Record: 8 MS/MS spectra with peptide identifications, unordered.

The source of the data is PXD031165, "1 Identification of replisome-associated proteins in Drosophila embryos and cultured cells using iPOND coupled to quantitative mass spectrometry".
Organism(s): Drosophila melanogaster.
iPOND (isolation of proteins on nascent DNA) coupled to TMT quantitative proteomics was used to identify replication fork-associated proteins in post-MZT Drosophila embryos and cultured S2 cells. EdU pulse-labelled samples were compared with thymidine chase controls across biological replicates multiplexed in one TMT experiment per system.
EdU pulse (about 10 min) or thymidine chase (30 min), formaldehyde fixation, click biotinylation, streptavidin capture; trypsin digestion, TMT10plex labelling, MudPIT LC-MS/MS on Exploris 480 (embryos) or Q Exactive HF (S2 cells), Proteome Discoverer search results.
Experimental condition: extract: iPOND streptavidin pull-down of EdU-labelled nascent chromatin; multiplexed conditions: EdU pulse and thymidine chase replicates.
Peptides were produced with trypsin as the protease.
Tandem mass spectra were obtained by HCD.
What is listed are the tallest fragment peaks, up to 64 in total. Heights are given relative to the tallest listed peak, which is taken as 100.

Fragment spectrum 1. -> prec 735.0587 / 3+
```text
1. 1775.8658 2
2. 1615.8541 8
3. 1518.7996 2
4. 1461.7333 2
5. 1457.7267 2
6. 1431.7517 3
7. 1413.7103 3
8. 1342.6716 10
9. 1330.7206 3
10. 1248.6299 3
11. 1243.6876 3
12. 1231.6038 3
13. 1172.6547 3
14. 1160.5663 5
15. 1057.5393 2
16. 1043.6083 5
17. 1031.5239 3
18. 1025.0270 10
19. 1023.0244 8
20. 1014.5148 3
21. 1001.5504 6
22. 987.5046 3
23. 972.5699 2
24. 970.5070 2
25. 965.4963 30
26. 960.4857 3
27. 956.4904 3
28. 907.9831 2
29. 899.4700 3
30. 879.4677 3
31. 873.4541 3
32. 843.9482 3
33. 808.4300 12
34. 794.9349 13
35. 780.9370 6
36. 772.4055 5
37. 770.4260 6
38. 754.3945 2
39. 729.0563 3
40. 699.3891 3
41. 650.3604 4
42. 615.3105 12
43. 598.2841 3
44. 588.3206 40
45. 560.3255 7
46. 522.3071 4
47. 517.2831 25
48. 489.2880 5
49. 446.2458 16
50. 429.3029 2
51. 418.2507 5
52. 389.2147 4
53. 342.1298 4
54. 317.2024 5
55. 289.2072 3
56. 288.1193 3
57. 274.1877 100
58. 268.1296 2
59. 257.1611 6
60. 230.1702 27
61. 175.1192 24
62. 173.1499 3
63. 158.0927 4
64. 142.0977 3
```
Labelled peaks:
- y1+ +R, 175.12
- y2+ +V, 274.19
- y3+ +D, 389.21
- y5+ +PE, 615.31
- y6+ +K(tmt), 972.57
- y7+ +A, 1043.61
- y7++, 522.31
- y8+ +E, 1172.65
- y9+ +A, 1243.69
- y10+ +S, 1330.72
- y12+ +ST, 1518.80
- y13+ +P, 1615.85
- y13++, 808.43
- y14++ +A, 843.95
- y15++ +A, 879.47
- b1+ +(tmt)-S, 317.20
- b2+ +E, 446.25
- b3+ +A, 517.28
- b4+ +A, 588.32
- b6+ +PS, 772.41
- b7+ +T, 873.45
- b8+ +S, 960.49
- b9+ +A, 1031.52
- b10+ +E, 1160.57
- b11+ +A, 1231.60
- b12++ +K(tmt), 794.93
- b14++ +PE, 907.98
- b15++ +D, 965.50
- y1-NH3+, 158.09
- y2-NH3+, 257.16
- y5-NH3+, 598.28
- b6-H2O+, 754.39
- b14-NH3++, 899.47
- b15-H2O++, 956.49
- a1+, 289.21
- a2+, 418.25
- a3+, 489.29
- a4+, 560.33
- p-H2O+++, 729.06
- int(SAE), 288.12
- int(PED), 342.13
- int(AK(tmt)), 429.30
- int(K(tmt)PED), 699.39
- intact tag, 230.17
Proposed sequence: (tmt)-SEAAPSTSAEAK(tmt)PEDVR
ID confidence: 99%
Calculated mass: 2202.1534 Da
Order not fixed by the main ion series: P13-E14

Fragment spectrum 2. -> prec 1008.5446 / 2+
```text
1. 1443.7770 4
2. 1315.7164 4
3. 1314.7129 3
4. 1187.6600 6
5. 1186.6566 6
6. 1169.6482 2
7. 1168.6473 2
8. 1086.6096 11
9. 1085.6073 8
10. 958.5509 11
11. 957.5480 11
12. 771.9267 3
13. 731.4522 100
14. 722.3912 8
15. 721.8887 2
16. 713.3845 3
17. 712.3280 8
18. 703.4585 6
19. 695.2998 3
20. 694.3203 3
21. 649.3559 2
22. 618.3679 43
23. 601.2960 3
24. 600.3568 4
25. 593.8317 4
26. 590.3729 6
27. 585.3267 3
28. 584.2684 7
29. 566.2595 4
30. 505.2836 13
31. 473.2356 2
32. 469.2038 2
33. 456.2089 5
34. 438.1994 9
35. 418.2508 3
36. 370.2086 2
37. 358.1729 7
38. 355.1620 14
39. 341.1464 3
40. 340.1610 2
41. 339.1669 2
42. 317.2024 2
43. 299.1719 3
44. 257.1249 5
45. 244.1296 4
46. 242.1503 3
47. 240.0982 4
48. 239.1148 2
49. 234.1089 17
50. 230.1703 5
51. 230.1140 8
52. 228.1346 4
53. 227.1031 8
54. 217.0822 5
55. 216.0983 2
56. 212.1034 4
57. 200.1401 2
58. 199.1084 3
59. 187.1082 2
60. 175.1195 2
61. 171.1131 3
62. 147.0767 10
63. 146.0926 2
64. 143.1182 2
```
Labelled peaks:
- y1+ +Q, 147.08
- y2+ +S, 234.11
- b1+ +(tmt)-S, 317.20
- b2+ +T, 418.25
- b3+ +S, 505.28
- b4+ +L, 618.37
- b5+ +L, 731.45
- b7+ +PE, 957.55
- b8+ +Q, 1085.61
- b9+ +T, 1186.66
- b10+ +Q, 1314.71
- y2-H2O+, 216.10
- y2-NH3+, 217.08
- b4-H2O+, 600.36
- b9-H2O+, 1168.65
- a4+, 590.37
- a5+, 703.46
- int(VA-CO), 143.12
- int(VA), 171.11
- int(VS), 187.11
- int(PE-CO), 199.11
- int(QV-CO), 200.14
- int(QT-H2O), 212.10
- int(PE), 227.10
- int(QV), 228.13
- int(QT), 230.11
- int(VAA), 242.15
- int(QQ), 257.12
- int(QVA), 299.17
- int(QTQ-H2O), 340.16
- int(PEQ), 355.16
- int(QTQ), 358.17
- int(QVAA), 370.21
- int(PEQT), 456.21
- int(PEQTQ), 584.27
- int(PEQTQQ), 712.33
- intact tag, 230.17
- b7+ M+1, 958.55
- b8+ M+1, 1086.61
- b9-H2O+ M+1, 1169.65
- b9+ M+1, 1187.66
- b10+ M+1, 1315.72
Proposed sequence: (tmt)-STSLLPEQTQQVAAVSQ
ID confidence: 99%
Calculated mass: 2015.0738 Da
Order not fixed by the main ion series: P6-E7, Q11-V15

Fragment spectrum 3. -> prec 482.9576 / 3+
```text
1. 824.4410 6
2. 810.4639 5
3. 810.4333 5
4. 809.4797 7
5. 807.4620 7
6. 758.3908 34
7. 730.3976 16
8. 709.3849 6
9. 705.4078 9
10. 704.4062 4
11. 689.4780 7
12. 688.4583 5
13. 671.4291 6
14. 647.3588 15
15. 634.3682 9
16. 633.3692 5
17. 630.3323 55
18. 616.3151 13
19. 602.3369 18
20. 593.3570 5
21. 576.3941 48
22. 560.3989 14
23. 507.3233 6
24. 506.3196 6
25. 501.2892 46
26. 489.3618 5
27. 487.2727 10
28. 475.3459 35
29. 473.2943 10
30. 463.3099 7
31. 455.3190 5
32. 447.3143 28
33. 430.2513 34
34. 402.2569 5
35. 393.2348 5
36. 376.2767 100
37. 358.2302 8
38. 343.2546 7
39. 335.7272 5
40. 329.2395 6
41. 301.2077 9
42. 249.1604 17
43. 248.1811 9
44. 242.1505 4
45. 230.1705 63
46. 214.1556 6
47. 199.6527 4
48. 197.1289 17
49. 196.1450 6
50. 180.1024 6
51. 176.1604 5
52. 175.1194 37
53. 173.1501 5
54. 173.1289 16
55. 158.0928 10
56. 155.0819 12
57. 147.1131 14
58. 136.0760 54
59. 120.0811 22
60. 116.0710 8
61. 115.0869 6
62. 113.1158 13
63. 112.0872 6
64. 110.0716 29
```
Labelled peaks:
- y1+ +K(tmt), 376.28
- y2+ +V, 475.35
- y3+ +T, 576.39
- y4+ +I, 689.48
- b1+ +(tmt)-A, 301.21
- b2+ +E, 430.25
- b3+ +A, 501.29
- b4+ +E, 630.33
- b5+ +Q, 758.39
- a2+, 402.26
- a3+, 473.29
- a4+, 602.34
- a5+, 730.40
- intact tag, 230.17
Proposed sequence: (tmt)-AEAEQITVK(tmt)
ID confidence: 99%
Calculated mass: 1445.8495 Da
Order not fixed by the main ion series: none

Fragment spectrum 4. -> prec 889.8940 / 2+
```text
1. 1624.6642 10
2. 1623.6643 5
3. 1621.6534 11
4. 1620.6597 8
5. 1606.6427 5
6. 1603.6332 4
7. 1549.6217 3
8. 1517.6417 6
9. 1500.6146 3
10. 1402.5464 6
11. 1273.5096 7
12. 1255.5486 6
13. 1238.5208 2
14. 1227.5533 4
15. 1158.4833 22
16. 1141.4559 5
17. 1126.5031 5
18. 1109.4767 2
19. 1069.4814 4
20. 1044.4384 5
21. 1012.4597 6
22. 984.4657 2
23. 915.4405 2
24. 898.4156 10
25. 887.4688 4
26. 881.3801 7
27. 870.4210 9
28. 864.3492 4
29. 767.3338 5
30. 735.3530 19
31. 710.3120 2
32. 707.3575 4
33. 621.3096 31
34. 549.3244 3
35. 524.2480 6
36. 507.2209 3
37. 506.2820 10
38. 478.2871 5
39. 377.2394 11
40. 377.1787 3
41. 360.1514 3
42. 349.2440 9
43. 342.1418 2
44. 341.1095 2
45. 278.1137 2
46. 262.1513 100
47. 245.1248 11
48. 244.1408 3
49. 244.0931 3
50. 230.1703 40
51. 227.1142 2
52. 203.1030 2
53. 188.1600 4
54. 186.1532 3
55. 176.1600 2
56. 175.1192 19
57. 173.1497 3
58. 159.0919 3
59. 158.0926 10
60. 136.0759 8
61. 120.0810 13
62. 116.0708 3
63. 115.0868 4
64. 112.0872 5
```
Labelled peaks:
- y1+ +R, 175.12
- y2+ +S, 262.15
- y3+ +D, 377.18
- y4+ +F, 524.25
- y6+ +GE, 710.31
- y7+ +G, 767.33
- y8+ +N, 881.38
- y9+ +Y, 1044.44
- y10+ +N, 1158.48
- y11+ +D, 1273.51
- y12+ +E, 1402.55
- b1+ +(tmt)-F, 377.24
- b2+ +E, 506.28
- b3+ +D, 621.31
- b4+ +N, 735.35
- b5+ +Y, 898.42
- b6+ +N, 1012.46
- b7+ +G, 1069.48
- b8+ +G, 1126.50
- b9+ +E, 1255.55
- b11+ +FD, 1517.64
- y1-NH3+, 158.09
- y2-H2O+, 244.14
- y2-NH3+, 245.12
- y3-NH3+, 360.15
- y4-NH3+, 507.22
- y8-NH3+, 864.35
- y10-NH3+, 1141.46
- b8-NH3+, 1109.48
- b9-NH3+, 1238.52
- b11-NH3+, 1500.61
- a1+, 349.24
- a2+, 478.29
- a4+, 707.36
- a5+, 870.42
- a6+, 984.47
- a9+, 1227.55
- int(GGE), 244.09
- int(NY), 278.11
- immonium R-NH3, 112.09
- immonium F, 120.08
- immonium Y, 136.08
- intact tag, 230.17
Proposed sequence: (tmt)-FEDNYNGGEFDSR
ID confidence: 99%
Calculated mass: 1777.7746 Da
Order not fixed by the main ion series: none

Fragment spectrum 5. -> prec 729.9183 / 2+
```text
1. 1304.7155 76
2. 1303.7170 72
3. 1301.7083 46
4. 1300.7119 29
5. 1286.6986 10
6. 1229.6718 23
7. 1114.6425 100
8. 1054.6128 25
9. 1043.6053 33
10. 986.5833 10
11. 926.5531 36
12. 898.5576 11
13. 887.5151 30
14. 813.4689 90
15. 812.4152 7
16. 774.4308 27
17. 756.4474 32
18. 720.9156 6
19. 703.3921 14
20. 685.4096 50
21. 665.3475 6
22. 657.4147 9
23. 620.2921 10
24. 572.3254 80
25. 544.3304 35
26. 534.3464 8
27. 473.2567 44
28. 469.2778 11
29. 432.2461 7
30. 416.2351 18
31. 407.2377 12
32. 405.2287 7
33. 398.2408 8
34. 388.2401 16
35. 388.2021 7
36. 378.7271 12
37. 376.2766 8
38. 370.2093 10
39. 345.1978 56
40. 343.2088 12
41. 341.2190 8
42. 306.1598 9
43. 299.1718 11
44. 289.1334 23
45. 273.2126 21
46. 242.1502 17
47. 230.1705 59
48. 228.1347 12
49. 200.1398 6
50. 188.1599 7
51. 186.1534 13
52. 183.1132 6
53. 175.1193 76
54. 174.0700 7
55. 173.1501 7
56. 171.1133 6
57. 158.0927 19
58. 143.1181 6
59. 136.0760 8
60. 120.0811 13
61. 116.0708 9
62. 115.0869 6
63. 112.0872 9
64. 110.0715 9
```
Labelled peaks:
- y1+ +R, 175.12
- y2+ +M, 306.16
- y3+ +V, 405.23
- y6+ +GLQ, 703.39
- y7+ +A, 774.43
- y8+ +I, 887.52
- y9+ +V, 986.58
- y10+ +G, 1043.61
- y11+ +A, 1114.64
- b1+ +(tmt)-D, 345.20
- b2+ +A, 416.24
- b3+ +G, 473.26
- b4+ +V, 572.33
- b5+ +I, 685.41
- b6+ +A, 756.45
- b7+ +G, 813.47
- b8+ +L, 926.55
- b9+ +Q, 1054.61
- y1-NH3+, 158.09
- y2-NH3+, 289.13
- y3-NH3+, 388.20
- a2+, 388.24
- a4+, 544.33
- a5+, 657.41
- a8+, 898.56
- p-H2O++, 720.92
- int(GL-CO), 143.12
- int(GL), 171.11
- int(QV-CO), 200.14
- int(QV), 228.13
- int(LQ), 242.15
- int(GLQ), 299.17
- int(LQV), 341.22
- int(AGLQ), 370.21
- int(GLQV), 398.24
- immonium R-NH3, 112.09
- intact tag, 230.17
Proposed sequence: (tmt)-DAGVIAGLQVMR
ID confidence: 99%
Calculated mass: 1457.8227 Da
Order not fixed by the main ion series: none

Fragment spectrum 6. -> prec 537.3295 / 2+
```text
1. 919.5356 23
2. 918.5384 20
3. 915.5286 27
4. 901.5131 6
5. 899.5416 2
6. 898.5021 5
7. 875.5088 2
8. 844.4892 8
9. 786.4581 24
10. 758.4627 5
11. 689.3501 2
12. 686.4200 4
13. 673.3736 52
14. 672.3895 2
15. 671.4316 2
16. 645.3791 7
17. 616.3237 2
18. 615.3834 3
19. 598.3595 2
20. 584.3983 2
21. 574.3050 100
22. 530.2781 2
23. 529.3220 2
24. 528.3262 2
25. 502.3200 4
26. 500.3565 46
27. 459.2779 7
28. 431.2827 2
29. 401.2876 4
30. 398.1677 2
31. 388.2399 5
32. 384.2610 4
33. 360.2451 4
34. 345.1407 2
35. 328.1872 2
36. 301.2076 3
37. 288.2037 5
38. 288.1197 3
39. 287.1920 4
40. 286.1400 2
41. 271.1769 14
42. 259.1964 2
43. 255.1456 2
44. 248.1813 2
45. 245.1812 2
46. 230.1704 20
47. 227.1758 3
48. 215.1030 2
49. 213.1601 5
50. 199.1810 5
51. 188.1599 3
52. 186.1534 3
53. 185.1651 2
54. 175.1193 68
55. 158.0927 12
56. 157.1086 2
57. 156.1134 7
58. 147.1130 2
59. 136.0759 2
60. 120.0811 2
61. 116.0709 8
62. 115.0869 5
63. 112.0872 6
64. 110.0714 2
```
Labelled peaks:
- y1+ +R, 175.12
- y2+ +L, 288.20
- y3+ +L, 401.29
- y4+ +V, 500.36
- y5+ +D, 615.38
- y6+ +A, 686.42
- b1+ +(tmt)-G, 287.19
- b2+ +T, 388.24
- b3+ +A, 459.28
- b4+ +D, 574.31
- b5+ +V, 673.37
- b6+ +L, 786.46
- b7+ +L, 899.54
- y1-H2O+, 157.11
- y1-NH3+, 158.09
- y2-NH3+, 271.18
- y3-NH3+, 384.26
- y5-NH3+, 598.36
- a1+, 259.20
- a2+, 360.25
- a3+, 431.28
- a5+, 645.38
- a6+, 758.46
- p-H2O++, 528.33
- int(VL-CO), 185.17
- int(LL-CO), 199.18
- int(VL), 213.16
- int(DV), 215.10
- int(LL), 227.18
- int(ADV), 286.14
- int(TAD), 288.12
- int(DVL), 328.19
- immonium R-NH3, 112.09
- intact tag, 230.17
Proposed sequence: (tmt)-GTADVLLR
ID confidence: 99%
Calculated mass: 1072.6443 Da
Order not fixed by the main ion series: none

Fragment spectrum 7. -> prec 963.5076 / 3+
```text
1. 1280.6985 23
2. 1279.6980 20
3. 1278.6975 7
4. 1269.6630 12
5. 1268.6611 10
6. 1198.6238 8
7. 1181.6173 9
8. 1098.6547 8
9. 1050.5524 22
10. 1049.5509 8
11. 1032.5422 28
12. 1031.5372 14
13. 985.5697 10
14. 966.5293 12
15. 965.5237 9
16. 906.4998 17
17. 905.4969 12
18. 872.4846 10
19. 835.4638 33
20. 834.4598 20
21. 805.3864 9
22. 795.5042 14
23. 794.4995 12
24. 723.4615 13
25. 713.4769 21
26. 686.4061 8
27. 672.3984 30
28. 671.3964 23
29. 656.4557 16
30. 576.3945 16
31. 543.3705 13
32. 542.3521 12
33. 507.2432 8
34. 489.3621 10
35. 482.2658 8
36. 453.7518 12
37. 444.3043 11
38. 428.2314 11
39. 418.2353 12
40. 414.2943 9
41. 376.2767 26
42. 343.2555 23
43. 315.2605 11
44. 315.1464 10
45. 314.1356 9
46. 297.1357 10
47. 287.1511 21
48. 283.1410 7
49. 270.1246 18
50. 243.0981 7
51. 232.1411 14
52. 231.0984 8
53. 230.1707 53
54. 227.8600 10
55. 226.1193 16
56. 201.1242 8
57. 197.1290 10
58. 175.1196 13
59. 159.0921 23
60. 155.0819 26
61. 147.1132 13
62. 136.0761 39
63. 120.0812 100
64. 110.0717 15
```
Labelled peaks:
- y1+ +K(tmt), 376.28
- y2+ +L, 489.36
- y3+ +S, 576.39
- y4+ +F, 723.46
- y5+ +A, 794.50
- y11+, 1278.70
- b1+ +(tmt)-L, 343.26
- b2+ +A, 414.29
- b3+ +Q, 542.35
- b4+ +E, 671.40
- b5+ +Y, 834.46
- b6+ +A, 905.50
- b8+ +GS, 1049.55
- b8-H2O+, 1031.54
- a1+, 315.26
- int(PGA), 226.12
- int(PGAG), 283.14
- immonium F, 120.08
- immonium Y, 136.08
- intact tag, 230.17
Proposed sequence: (tmt)-LAQEYAGSFALTEPGAGSDAFSLK(tmt)
ID confidence: 99%
Calculated mass: 2887.5009 Da
Order not fixed by the main ion series: G7-S8, F9-E13, P14-D19

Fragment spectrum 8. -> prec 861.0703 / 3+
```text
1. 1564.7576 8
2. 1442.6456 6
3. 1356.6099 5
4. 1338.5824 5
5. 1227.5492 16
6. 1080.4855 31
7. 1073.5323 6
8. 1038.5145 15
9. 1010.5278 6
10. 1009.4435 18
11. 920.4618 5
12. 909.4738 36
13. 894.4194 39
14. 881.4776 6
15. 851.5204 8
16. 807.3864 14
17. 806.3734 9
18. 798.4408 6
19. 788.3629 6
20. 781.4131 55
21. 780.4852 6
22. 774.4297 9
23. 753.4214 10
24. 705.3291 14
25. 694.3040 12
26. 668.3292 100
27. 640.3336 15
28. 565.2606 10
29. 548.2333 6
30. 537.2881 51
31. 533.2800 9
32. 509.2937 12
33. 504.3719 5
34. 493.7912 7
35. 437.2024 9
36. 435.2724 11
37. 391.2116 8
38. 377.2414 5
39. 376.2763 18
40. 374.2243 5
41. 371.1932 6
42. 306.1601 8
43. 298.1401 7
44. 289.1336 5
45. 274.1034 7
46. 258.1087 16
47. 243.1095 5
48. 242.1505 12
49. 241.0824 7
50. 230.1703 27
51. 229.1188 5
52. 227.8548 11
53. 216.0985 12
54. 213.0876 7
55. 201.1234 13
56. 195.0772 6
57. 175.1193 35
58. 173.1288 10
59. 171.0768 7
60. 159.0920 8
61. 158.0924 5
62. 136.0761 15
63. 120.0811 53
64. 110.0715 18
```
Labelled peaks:
- y1+ +R, 175.12
- y2+ +M, 306.16
- y3+ +M, 437.20
- y4+ +Q, 565.26
- y5+ +E, 694.30
- y6+ +I, 807.39
- y7+ +S, 894.42
- y8+ +D, 1009.44
- y9+ +A, 1080.49
- y10+ +F, 1227.55
- y12+ +SQ, 1442.65
- b2+ +(tmt)-SG, 374.22
- b3+ +Y, 537.29
- b4+ +M, 668.33
- b5+ +L, 781.41
- b6+ +Q, 909.47
- b7+ +E, 1038.51
- y1-NH3+, 158.09
- y2-NH3+, 289.13
- y4-NH3+, 548.23
- y11-NH3+, 1338.58
- a3+, 509.29
- a4+, 640.33
- a5+, 753.42
- a6+, 881.48
- int(SI-CO), 173.13
- int(SI), 201.12
- int(SQ), 216.10
- int(LQ), 242.15
- int(QE), 258.11
- int(ADS), 274.10
- int(LQE), 371.19
- immonium F, 120.08
- immonium Y, 136.08
- intact tag, 230.17
Proposed sequence: (tmt)-SGYMLQETSQFADSIEQMMR
ID confidence: 99%
Calculated mass: 2580.1861 Da
Order not fixed by the main ion series: S1-G2, S9-Q10